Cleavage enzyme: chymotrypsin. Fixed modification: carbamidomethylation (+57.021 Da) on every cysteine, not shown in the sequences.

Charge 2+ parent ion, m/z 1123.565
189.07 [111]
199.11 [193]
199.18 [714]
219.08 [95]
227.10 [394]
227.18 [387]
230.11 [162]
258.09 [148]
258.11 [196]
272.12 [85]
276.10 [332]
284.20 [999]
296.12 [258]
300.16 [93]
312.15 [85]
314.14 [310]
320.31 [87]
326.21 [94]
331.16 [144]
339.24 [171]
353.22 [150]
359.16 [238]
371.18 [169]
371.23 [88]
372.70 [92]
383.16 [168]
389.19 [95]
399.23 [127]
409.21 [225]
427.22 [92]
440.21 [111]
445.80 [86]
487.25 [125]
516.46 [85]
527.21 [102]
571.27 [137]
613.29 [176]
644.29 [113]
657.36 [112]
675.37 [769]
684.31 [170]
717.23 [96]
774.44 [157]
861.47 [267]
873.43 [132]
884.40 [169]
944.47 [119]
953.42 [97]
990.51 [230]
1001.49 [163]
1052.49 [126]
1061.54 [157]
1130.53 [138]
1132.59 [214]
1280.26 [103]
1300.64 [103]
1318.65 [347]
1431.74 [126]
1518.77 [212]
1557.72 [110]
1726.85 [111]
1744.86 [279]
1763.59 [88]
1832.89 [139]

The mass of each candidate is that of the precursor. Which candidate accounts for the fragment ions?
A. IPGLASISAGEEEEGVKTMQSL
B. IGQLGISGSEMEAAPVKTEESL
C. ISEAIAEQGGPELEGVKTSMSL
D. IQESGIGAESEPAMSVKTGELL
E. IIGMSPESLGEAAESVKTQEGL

Chosen: E (IIGMSPESLGEAAESVKTQEGL). Series b and y, matched ions: 0 for A, 0 for B, 0 for C, 1 for D and 12 for E.

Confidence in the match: 95%
Peak assignments:
- int(GM), 189.07
- int(PE-CO), 199.11
- a(2), 199.18
- int(MS), 219.08
- int(PE), 227.10
- b(2), 227.18
- int(TQ), 230.11
- int(GMS-H2O), 258.09
- int(QE), 258.11
- int(EAA), 272.12
- int(GMS), 276.10
- b(3), 284.20
- int(SPE-H2O), 296.12
- y(3)-H2O, 300.16
- int(SPE), 314.14
- int(TQE), 359.16
- int(IGMS), 389.19
- int(PESL), 427.22
- int(KTQE), 487.25
- int(PESLGE), 613.29
- y(6)-H2O, 657.36
- y(6), 675.37
- y(7), 774.44
- y(8), 861.47
- y(9), 990.51
- y(10), 1061.54
- y(11), 1132.59
- y(13)-H2O, 1300.64
- y(13), 1318.65
- y(14), 1431.74
- y(15), 1518.77
- y(17)-H2O, 1726.85
- y(17), 1744.86